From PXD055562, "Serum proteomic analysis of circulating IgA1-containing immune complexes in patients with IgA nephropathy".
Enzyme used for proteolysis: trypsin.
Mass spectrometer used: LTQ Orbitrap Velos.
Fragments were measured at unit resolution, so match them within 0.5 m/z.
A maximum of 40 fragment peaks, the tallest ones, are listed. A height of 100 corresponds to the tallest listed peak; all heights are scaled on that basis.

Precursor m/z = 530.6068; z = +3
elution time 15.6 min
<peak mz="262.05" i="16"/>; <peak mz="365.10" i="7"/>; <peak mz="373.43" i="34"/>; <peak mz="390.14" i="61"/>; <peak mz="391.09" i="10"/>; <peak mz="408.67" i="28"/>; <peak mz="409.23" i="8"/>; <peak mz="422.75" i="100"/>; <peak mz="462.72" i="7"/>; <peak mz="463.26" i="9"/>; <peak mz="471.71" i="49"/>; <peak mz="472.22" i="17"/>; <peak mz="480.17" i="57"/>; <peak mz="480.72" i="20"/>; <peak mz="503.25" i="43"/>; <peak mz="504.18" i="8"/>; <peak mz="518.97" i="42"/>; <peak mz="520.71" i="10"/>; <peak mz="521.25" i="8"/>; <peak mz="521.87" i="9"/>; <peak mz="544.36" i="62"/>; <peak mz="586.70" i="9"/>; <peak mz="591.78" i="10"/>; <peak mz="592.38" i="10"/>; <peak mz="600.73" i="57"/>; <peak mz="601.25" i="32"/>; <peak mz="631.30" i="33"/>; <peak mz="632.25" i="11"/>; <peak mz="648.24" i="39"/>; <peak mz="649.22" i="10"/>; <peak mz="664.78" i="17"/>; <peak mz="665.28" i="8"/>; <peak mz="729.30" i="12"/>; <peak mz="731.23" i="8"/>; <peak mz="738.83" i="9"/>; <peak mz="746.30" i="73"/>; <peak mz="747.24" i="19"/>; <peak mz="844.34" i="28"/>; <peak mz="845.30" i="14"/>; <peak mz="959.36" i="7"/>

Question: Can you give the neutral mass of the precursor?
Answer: 1588.799 Da. Working: subtract the proton mass 1.00728 from the m/z, then multiply by 3.

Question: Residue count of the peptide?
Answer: Residue count: 14.

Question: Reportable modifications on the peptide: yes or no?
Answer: The answer is no.

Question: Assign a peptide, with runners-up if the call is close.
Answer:
1. LPNHGEPVDQLQSR, strong, 85%
2. LPNHGEPVNELQSR, very weak, 15%
The evidence is split between these peptides.

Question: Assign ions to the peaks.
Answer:
262.05 y2
373.43 b7 2+
390.14 y3
391.09 y3 iso1
422.75 b8 2+ or y11 3+
462.72 y8-H2O 2+
471.71 y8 2+
480.17 b9 2+
503.25 y4
504.18 y4 iso1
544.36 b10 2+
591.78 b11-H2O 2+
600.73 b11 2+
631.30 y5
632.25 y5 iso1
648.24 b6
649.22 b6 iso1
664.78 b12 2+
729.30 y6-NH3
738.83 y13 2+
746.30 y6
747.24 y6 iso1
844.34 b8
959.36 b9

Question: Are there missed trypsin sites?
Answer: No missed cleavages.